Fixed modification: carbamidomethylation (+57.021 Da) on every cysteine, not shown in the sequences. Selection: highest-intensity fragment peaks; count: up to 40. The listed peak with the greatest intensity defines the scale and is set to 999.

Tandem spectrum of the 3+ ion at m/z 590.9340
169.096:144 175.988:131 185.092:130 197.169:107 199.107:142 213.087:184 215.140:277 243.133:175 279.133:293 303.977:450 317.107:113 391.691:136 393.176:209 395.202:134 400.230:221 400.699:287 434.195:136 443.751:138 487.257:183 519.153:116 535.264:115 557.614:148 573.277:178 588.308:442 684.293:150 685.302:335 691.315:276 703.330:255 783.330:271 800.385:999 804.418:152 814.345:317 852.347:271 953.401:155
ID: HGSLSADDSTPDTSPGAR (90%)
PTMs: none | Chemical formula: C70H111N23O31 | Theoretical neutral mass: 1769.7816 Da | Error: -0.8 ppm | Explained intensity: 51% | Cleavages seen: 7 of 17 | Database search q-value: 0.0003 | Observed mass: 1769.780 Da | Residues whose order the peaks leave open: H1-L4, S5-D8, S9-T10, P15-R18
Matched peaks: 185.092 -> int. SP | 199.107 -> int. TP | 213.087 -> int. PD | 391.691 -> y8-H2O 2+ | 395.202 -> b4 | 400.230 -> y4 | 400.699 -> y8 2+ | 487.257 -> y5 | 535.264 -> b6-H2O | 588.308 -> y6 | 703.330 -> y7 | 783.330 -> b8 | 800.385 -> y8 | 852.347 -> b9-H2O | 953.401 -> b10-H2O

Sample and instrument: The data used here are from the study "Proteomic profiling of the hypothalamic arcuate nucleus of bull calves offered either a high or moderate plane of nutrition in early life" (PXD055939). Species: Bos taurus. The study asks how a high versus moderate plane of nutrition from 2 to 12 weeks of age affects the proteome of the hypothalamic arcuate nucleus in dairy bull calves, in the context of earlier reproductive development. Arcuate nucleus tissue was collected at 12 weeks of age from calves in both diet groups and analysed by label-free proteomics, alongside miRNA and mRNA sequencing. Experimental condition: material: hypothalamic arcuate nucleus. Cleavage enzyme: trypsin. Instrument: Q Exactive HF, HCD.